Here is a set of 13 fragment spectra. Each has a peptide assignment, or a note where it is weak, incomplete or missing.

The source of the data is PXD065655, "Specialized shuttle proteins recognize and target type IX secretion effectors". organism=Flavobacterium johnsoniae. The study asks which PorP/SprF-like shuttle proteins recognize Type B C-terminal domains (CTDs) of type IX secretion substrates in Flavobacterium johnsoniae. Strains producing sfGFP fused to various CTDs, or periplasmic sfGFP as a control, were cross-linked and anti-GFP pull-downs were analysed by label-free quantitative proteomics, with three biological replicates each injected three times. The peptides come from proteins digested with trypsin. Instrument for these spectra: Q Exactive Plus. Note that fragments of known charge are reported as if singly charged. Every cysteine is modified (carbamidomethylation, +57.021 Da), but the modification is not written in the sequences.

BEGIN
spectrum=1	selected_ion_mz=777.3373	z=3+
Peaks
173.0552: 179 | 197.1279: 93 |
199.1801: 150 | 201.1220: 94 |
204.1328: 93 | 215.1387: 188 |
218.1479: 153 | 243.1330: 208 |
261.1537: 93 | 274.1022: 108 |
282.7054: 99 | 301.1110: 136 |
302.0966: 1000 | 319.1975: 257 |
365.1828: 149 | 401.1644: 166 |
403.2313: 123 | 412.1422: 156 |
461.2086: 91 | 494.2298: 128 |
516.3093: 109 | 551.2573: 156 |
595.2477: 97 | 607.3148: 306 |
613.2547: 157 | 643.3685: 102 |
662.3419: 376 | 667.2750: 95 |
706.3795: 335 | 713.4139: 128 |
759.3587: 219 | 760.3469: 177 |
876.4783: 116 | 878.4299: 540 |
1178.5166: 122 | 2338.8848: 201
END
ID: DGEVYN(deam)GADDDGSGTVAVIEM(ox)AK - fairly confident
Elemental formula: C95H148N24O42S
Stretches of unproven order: D1-G2, Y5-T15, V16-A17, A22-K23
Peak identities:
y2 218.1479
y3 365.1828
y4 494.2298
y5 607.3148
y6 706.3795
y8 876.4783
b2 173.0552
b3 302.0966
b4 401.1644
y2-NH3 201.1220
y7-CH4SO 713.4139
a3 274.1022

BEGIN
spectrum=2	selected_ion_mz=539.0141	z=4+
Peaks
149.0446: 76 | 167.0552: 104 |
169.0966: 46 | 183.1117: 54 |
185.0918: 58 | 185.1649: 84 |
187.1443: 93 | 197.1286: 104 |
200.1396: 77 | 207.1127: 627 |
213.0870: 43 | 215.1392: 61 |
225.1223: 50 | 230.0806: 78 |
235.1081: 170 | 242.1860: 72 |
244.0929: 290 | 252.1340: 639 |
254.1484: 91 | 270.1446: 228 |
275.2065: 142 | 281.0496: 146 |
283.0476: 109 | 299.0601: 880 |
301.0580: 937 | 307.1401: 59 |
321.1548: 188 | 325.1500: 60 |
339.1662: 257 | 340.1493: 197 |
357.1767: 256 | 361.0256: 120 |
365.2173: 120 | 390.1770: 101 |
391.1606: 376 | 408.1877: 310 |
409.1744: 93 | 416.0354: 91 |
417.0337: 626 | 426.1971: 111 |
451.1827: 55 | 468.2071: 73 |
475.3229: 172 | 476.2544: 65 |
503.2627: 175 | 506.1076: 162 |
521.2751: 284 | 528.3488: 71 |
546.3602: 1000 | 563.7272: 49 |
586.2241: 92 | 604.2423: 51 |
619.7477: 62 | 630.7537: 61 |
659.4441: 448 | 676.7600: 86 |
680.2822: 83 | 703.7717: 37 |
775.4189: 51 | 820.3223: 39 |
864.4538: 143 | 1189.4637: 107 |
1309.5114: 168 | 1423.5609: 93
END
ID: AYM(ox)N(deam)SVHPDYNNAIASLKK - tentative or AYM(ox)NSVHPDYN(deam)NAIASLKK - doubtful or AYM(ox)NSVHPDYNN(deam)AIASLKK - doubtful
Peak identities for the first candidate:
y2 275.2065
y4 475.3229
y5 546.3602
y6 659.4441
b2 235.1081
b7 820.3223
b11 1309.5114
b12 1423.5609
y5-H2O 528.3488
b12-NH3(2+) 703.7717
a2 207.1127

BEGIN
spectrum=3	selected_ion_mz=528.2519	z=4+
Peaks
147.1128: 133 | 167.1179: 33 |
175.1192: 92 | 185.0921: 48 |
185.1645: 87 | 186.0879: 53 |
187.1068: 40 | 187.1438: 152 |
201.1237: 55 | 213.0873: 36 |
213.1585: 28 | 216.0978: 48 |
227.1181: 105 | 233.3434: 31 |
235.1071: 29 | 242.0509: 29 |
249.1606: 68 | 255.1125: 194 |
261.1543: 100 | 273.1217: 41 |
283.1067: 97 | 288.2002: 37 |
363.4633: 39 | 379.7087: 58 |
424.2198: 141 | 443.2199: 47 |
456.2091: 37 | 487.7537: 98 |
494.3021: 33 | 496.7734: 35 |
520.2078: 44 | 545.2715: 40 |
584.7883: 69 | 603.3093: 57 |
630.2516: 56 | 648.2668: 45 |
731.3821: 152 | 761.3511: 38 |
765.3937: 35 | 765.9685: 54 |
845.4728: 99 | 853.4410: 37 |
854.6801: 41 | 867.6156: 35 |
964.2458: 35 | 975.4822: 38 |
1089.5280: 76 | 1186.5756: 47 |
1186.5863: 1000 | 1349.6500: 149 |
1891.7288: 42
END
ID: (ac)-QFDSQIYPDKDHGIYGGK - fairly confident
Elemental formula: C95H136N24O31
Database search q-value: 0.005
Stretches of unproven order: Q1-S4, K10-D11, H12-I14
Peak identities:
y1 147.1128
y3 261.1543
y4 424.2198
y7 731.3821
y9(2+) 487.7537
y10 1089.5280
y10(2+) 545.2715
y11 1186.5863
y12 1349.6500
b4 520.2078
b5 648.2668
b6 761.3511
y2-NH3 187.1068
y11-H2O(2+) 584.7883
b5-H2O 630.2516
int PD-CO 185.0921
int PD 213.0873
int SQ 216.0978
int PDKD 456.2091

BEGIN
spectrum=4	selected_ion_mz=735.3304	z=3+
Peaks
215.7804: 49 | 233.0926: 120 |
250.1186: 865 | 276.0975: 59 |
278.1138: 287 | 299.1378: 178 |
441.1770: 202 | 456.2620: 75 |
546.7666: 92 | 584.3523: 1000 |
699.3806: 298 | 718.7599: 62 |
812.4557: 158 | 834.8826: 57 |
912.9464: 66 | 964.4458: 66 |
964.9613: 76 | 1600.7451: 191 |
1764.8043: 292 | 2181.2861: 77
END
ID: NYYYGDDDEGSIIDPSRPK - fairly confident
Elemental formula: C96H138N24O36
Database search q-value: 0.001
Stretches of unproven order: N1-Y2, G5-I12, P15-K19
Peak identities:
y5 584.3523
y6 699.3806
y7 812.4557
y15 1600.7451
b2 278.1138
b3 441.1770
a2 250.1186

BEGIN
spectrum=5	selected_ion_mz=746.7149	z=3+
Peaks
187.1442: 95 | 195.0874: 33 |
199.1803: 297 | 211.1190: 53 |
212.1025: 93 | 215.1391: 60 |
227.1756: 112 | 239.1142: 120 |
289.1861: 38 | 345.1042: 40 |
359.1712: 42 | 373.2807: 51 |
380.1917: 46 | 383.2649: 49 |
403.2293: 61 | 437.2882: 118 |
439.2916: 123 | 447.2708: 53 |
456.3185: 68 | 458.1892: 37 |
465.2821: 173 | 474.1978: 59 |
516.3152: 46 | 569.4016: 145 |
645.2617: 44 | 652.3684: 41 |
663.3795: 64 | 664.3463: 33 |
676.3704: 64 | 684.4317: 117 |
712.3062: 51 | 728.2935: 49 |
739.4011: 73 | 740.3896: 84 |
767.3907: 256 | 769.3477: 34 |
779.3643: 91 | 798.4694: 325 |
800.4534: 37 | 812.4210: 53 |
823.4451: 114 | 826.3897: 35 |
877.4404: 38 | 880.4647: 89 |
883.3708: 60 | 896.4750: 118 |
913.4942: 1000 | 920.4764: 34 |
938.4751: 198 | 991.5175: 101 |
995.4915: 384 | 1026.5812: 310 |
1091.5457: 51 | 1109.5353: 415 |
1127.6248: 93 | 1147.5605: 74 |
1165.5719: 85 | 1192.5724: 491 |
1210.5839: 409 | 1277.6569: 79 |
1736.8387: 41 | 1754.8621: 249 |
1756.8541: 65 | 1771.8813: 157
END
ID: no reliable match

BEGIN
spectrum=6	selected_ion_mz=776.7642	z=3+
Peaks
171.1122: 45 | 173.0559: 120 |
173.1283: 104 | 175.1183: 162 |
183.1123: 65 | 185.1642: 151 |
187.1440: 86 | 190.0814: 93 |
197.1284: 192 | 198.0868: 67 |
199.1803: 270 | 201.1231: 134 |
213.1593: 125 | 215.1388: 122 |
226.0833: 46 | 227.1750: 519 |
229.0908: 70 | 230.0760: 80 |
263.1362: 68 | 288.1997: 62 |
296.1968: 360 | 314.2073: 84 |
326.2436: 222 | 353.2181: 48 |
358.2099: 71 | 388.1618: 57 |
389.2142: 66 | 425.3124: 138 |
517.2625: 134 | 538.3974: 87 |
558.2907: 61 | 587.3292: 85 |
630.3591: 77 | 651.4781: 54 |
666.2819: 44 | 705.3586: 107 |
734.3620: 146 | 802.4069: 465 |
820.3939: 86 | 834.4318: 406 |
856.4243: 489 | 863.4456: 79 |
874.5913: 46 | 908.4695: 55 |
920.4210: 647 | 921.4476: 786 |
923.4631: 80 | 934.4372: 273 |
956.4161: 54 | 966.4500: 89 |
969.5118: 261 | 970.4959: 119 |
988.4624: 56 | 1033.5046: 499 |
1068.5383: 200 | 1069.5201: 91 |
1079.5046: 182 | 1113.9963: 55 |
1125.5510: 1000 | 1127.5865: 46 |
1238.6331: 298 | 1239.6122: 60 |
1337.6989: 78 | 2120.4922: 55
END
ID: ILVVLLNNTGGTVLGEM(ox)NNAIR with an M+1 precursor - confident
Elemental formula: C100H175N29O32S
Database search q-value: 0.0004
Stretches of unproven order: N7-V13, G15-E16, N18-A20
Peak identities:
y1 175.1183
y2 288.1997
y5 587.3292
y6 734.3620
y8 920.4210
y9 1033.5046
y9(2+) 517.2625
b2 227.1750
b3 326.2436
b4 425.3124
b5 538.3974
b6 651.4781
y8-CH4SO 856.4243
y9-CH4SO 969.5118
a2 199.1803
int TVL-H2O 296.1968
int TVL 314.2073

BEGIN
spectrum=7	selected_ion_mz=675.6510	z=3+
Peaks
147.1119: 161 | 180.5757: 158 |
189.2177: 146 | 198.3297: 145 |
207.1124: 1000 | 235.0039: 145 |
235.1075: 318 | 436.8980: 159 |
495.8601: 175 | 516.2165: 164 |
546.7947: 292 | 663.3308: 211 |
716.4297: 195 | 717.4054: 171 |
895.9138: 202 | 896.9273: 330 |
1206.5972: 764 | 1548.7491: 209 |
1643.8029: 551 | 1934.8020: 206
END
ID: AYM(ox)NSVHPDYN(deam)NAIASLK - leaning or AYM(ox)NSVHPDYNN(deam)AIASLK - doubtful
Peak identities for the first candidate:
y1 147.1119
y7 716.4297
y11 1206.5972
y15 1643.8029
y16(2+) 895.9138
b2 235.1075
b9(2+) 516.2165
y12-H2O(2+) 663.3308
a2 207.1124

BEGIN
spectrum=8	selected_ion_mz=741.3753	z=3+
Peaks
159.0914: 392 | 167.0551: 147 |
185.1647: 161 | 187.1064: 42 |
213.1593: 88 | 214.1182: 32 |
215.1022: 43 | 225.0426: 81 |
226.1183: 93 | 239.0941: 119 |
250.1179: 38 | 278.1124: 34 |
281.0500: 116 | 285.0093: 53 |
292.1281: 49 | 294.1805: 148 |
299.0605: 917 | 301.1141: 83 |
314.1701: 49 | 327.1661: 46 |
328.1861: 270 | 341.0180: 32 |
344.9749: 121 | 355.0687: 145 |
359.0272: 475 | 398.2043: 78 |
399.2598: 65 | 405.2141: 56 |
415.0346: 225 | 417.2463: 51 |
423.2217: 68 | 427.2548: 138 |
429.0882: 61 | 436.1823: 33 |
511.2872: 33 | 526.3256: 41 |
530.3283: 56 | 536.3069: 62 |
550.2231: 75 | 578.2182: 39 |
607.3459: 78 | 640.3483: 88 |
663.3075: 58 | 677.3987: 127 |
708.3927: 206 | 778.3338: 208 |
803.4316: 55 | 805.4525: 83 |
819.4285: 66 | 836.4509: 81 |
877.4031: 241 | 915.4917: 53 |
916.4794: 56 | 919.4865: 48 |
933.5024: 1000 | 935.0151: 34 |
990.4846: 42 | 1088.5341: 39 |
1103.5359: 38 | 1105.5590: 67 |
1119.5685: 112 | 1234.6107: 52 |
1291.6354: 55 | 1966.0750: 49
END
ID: no peptide assigned

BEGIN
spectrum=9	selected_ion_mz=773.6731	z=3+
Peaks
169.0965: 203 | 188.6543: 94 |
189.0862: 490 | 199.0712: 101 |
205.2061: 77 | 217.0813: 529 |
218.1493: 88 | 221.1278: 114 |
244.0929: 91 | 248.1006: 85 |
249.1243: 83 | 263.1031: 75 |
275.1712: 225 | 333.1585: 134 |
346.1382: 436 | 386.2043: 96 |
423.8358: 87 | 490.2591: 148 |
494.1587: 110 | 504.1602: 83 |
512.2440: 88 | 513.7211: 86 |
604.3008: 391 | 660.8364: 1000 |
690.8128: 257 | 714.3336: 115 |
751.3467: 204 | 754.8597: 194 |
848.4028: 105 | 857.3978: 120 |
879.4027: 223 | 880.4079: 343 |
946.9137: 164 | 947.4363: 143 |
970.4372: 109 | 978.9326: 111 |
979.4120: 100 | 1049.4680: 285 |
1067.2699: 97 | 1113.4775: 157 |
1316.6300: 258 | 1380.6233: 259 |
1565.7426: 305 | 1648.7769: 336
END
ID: DTFDQM(ox)GKPAVSM(diox)QMNSQGAK - leaning or DTFDQM(ox)GKPAVSMQM(diox)NSQGAK - doubtful
Peak identities for the first candidate:
y2 218.1493
y3 275.1712
y5 490.2591
y6 604.3008
y9(2+) 513.7211
y10 1113.4775
y13 1380.6233
y13(2+) 690.8128
y14(2+) 754.8597
y15 1565.7426
b2 217.0813
y4-NH3 386.2043
y16-CH4SO 1648.7769
b2-H2O 199.0712
b3-H2O 346.1382
a2 189.0862
int PA 169.0965
int TF-CO 221.1278
int DQ 244.0929
int TF 249.1243
int FD 263.1031
int M(ox)GK 333.1585

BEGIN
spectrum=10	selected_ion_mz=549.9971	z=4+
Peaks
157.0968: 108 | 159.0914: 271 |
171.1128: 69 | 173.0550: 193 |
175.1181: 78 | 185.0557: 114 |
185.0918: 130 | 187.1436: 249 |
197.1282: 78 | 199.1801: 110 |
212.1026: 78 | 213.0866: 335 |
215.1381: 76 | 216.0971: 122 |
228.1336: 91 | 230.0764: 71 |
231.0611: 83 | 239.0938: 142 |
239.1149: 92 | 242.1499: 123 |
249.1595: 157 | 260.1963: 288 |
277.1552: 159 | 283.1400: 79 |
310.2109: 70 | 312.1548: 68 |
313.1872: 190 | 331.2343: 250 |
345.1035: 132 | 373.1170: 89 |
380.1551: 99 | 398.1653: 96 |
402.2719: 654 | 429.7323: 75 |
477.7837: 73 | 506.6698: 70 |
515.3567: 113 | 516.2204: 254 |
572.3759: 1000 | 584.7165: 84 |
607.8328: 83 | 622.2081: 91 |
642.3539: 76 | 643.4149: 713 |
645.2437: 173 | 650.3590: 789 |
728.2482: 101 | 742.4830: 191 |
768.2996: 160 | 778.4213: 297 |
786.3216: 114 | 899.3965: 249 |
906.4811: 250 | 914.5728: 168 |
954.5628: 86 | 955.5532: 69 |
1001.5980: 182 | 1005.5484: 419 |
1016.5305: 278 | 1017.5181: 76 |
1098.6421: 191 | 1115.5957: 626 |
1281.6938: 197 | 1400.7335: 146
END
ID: DGDGVADKDDACPDVAGLAALK with an aluminium ion in place of three protons (+23.958 Da) (unlocalised) - fairly confident
Peak identities:
y2 260.1963
y3 331.2343
y4 402.2719
y5 515.3567
y6 572.3759
y7 643.4149
y8 742.4830
y10 954.5628
y10(2+) 477.7837
b2 173.0550
b4 345.1035
b10(2+) 506.6698
b12(2+) 622.2081
b14(2+) 728.2482
int GVA 228.1336
int GDG 230.0764
int AGL 242.1499
int PDV 312.1548
int AGLA 313.1872
int CPD 373.1170

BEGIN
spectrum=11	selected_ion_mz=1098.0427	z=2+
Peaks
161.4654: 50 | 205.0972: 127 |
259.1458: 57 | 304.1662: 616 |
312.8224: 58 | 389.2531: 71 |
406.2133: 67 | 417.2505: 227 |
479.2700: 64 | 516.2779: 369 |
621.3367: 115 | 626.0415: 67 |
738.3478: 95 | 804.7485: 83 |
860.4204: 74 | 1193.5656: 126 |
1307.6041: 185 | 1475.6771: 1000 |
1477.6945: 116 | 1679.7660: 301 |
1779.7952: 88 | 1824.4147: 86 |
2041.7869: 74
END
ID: GFVIVGFPANN(deam)FASQEPGTNK - leaning or GFVIVGFPAN(deam)NFASQEPGTNK - doubtful
Peak identities for the first candidate:
y5 516.2779
y8 860.4204
y12 1307.6041
y14 1475.6771
y14(2+) 738.3478
y16 1679.7660
b2 205.0972
b3 304.1662
b4 417.2505
a4 389.2531

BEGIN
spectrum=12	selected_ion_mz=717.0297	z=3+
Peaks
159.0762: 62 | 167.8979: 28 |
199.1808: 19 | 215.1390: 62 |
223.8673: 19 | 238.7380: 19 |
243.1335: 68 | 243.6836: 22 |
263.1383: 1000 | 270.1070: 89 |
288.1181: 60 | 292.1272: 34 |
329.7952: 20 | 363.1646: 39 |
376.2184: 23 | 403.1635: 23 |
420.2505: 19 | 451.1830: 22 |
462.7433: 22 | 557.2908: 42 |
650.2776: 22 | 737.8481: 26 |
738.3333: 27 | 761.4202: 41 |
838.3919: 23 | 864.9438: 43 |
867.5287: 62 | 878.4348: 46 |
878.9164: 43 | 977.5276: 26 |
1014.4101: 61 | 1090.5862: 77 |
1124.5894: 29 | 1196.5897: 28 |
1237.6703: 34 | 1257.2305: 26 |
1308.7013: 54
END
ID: GTEYQAFGGSKPNHVTVLPF - fairly confident
Elemental formula: C99H145N25O29
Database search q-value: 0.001
Stretches of unproven order: G1-T2, Q5-A6, F7-V17, P19-F20
Peak identities:
y2 263.1383
y3 376.2184
b2 159.0762
b3 288.1181
b4 451.1830
b6 650.2776
b3-H2O 270.1070
b17-H2O(2+) 878.4348
b17-NH3(2+) 878.9164
int YQ 292.1272
int YQA 363.1646

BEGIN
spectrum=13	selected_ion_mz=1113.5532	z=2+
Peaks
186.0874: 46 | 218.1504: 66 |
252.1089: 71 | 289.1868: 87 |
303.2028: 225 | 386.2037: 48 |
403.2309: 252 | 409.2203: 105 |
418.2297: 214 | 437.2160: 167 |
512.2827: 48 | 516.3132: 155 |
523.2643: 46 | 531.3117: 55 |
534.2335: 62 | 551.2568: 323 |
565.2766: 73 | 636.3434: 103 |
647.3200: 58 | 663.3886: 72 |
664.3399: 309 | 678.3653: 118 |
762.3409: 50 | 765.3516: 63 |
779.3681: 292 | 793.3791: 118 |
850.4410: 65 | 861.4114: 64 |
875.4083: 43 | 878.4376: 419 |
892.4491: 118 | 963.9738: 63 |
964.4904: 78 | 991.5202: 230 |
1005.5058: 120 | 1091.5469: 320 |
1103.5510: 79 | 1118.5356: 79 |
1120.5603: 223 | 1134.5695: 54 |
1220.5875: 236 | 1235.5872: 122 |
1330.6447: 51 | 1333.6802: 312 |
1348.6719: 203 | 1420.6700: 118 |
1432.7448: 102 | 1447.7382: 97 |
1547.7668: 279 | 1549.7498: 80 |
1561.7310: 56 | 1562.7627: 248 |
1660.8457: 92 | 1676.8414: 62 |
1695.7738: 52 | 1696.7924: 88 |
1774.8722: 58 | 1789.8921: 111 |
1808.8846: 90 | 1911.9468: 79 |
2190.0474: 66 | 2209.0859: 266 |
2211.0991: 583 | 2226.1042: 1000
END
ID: unidentified